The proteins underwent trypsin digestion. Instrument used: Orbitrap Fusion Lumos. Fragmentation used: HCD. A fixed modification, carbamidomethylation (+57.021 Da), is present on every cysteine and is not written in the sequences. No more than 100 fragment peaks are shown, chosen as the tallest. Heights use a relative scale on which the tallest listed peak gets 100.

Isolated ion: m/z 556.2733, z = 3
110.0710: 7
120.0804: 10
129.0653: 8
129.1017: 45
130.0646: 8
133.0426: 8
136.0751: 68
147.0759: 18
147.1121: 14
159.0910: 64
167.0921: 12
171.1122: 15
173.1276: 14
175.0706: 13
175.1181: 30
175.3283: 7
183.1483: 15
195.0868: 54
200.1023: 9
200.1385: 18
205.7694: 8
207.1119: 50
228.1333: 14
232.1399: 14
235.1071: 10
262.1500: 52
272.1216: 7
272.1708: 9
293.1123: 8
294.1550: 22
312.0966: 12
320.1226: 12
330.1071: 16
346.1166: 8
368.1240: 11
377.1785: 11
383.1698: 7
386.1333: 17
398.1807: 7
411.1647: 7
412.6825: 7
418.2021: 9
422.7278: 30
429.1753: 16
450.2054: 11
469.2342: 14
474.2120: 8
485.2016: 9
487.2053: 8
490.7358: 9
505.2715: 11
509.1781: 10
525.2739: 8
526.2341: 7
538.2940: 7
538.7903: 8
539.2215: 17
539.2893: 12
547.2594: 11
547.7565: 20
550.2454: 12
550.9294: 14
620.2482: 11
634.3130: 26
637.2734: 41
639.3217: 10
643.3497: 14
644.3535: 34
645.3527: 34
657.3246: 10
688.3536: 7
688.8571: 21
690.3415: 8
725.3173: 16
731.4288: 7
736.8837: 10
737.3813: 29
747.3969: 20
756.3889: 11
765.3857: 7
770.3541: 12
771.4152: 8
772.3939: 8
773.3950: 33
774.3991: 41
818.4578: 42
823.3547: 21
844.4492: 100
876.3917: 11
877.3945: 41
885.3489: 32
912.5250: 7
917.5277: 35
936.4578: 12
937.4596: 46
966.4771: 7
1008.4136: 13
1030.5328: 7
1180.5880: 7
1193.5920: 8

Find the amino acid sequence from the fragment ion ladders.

The precursor, m/z 556.2733 with charge state 3+, has neutral mass 1665.798 Da.

From a start of water plus a proton (19.018), the y ions read from the C-terminal end:
y1 175.1181: +156.1003 = R
y2 262.1500: +87.0319 = S
y3 377.1785: +115.0285 = D
y4 505.2715: +128.0930 = K
y5 634.3130: +129.0415 = E
y6 747.3969: +113.0839 = L/I
y7 844.4492: +97.0523 = P
y8 1030.5328: +186.0836 = W
y9 1193.5920: +163.0592 = Y
Difference between MH+ and the last y ion: 473.21 = a gap of unknown composition

Beginning at a proton (1.007), read the b ions from the N-terminus:
b 474.2120: +473.2047 = a gap of unknown composition
b 637.2734: +163.0614 = Y
b 823.3547: +186.0813 = W

These steps get as far as [473.2047 Da]YWPLEKDSR, leaving the gaps open. I and L are not distinguished.

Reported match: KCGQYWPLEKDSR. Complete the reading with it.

473.2047: KC[Carbamidomethyl]GQ, 473.206 by calculation
Its calculated mass is 1665.793 Da, and the precursor gives 1665.798.

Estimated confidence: 0.99
Labelled peaks: C(cam) immonium = 133.0426, Y immonium = 136.0751, W immonium = 159.0910, y1+ = 175.1181, y2+ = 262.1500, int CGQ = 346.1166, y3+ = 377.1785, y7++ = 422.7278, b4+ = 474.2120, y4+ = 505.2715, int CGQY = 509.1781, b5-NH3+ = 620.2482, y5+ = 634.3130, b5+ = 637.2734, y6+ = 747.3969, b6+ = 823.3547, y7+ = 844.4492, y8+ = 1030.5328, y9+ = 1193.5920